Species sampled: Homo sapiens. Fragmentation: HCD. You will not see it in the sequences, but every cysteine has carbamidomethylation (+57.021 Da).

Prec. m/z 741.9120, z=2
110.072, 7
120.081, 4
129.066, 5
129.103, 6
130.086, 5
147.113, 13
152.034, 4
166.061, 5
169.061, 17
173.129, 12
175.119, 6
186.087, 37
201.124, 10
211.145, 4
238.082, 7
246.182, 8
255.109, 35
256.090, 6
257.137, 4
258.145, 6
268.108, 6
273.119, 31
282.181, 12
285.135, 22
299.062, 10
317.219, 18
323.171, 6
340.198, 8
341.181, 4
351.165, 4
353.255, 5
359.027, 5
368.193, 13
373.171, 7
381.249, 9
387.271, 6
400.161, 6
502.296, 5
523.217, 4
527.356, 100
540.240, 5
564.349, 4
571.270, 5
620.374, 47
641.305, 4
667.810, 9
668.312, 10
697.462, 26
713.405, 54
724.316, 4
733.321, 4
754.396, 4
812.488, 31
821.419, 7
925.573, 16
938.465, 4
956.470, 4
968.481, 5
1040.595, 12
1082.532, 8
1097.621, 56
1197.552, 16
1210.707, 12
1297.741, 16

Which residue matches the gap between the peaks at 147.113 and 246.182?
Taking the difference yields 99.069, in agreement with valine (V), residue mass 99.068.

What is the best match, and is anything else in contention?
* GQSLGDLDGIPIAVK 99%

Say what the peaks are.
[(129.103, "y(1)-18"), (130.086, "y(1)-17"), (147.113, "y(1)"), (169.061, "b(2)-17"), (173.129, "int(SL-28)"), (186.087, "b(2)"), (201.124, "int(SL)"), (211.145, "int(IP)"), (246.182, "y(2)"), (255.109, "b(3)-18"), (256.090, "b(3)-17"), (258.145, "int(SLG)"), (273.119, "b(3)"), (282.181, "int(PIA)"), (317.219, "y(3)"), (368.193, "b(4)-18"), (373.171, "int(SLGD)"), (381.249, "int(GIPI)"), (527.356, "y(5)"), (540.240, "b(6)-18"), (697.462, "y(7)"), (713.405, "y(14)^2+"), (812.488, "y(8)"), (925.573, "y(9)"), (938.465, "b(10)-18"), (956.470, "b(10)"), (1040.595, "y(10)"), (1097.621, "y(11)"), (1210.707, "y(12)"), (1297.741, "y(13)")]

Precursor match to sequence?
Calculated m/z: 741.9118; error: +0.3 ppm.

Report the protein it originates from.
Glutamyl-tRNA(Gln) amidotransferase subunit A, mitochondrial (QRSL1, Q9H0R6), residues 62 to 76.